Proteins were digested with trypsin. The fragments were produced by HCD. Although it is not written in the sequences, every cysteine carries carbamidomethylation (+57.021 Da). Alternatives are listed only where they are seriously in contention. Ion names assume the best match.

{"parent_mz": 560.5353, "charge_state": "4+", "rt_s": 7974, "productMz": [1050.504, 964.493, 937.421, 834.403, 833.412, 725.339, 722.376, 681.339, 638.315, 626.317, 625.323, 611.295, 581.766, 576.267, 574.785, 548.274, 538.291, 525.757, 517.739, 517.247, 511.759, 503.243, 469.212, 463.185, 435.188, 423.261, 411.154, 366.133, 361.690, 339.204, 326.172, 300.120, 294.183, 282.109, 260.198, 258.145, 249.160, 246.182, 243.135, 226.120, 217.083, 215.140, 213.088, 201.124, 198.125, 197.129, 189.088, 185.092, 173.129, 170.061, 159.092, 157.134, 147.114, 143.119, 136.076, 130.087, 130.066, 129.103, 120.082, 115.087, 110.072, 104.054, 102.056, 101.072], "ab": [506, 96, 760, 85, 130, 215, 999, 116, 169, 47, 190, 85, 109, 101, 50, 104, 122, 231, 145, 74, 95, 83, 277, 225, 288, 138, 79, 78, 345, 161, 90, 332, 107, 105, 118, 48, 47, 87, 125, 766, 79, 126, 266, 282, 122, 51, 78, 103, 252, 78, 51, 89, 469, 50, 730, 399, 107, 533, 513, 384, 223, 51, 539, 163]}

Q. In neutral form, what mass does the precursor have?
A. Take the m/z, subtract 1.00728, multiply what remains by 4, and you get 2238.112 Da.

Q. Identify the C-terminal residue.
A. Lysine [K].

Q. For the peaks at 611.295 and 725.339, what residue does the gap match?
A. The observed gap, 114.044, agrees with the residue mass of asparagine (N), 114.043.

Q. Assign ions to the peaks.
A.
m/z 147.114: y1 +K
m/z 260.198: y2 +L
m/z 423.261: y3 +Y
m/z 538.291: y4 +D
m/z 625.323: y5 +S
m/z 722.376: y6 +P
m/z 361.690: y6^2+
m/z 964.493: y8 +LE
m/z 611.295: b4
m/z 725.339: b5 +N
m/z 937.421: b7 +PD
m/z 469.212: b7^2+
m/z 1050.504: b8 +I
m/z 525.757: b8^2+
m/z 638.315: b10^2+ +PQ
m/z 129.103: y1-18
m/z 130.087: y1-17
m/z 833.412: y7-18
m/z 517.247: b8-17^2+
m/z 185.092: int PS
m/z 198.125: int PQ-28
m/z 213.088: int PD
m/z 215.140: int LE-28
m/z 226.120: int PQ
m/z 243.135: int LE
m/z 282.109: int PSD-18
m/z 300.120: int PSD
m/z 326.172: int PDI
m/z 339.204: int IPQ
m/z 366.133: int SDY
m/z 463.185: int PSDY
m/z 576.267: int PSDYL
m/z 101.072: immonium Q
m/z 102.056: immonium E
m/z 136.076: immonium Y

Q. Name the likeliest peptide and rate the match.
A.
1) YYRQNPDIPQLEPSDYLK: near certain

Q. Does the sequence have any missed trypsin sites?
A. 1, located after R3.

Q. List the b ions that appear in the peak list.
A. b4, b5, b7, b8 and b10.

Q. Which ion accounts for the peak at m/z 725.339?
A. The peak at m/z 725.339 comes from b5, that is, the first 5 residues (YYRQN), charge 1+.

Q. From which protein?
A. Peroxisomal bifunctional enzyme (EHHADH, Q08426), residues 682 to 699.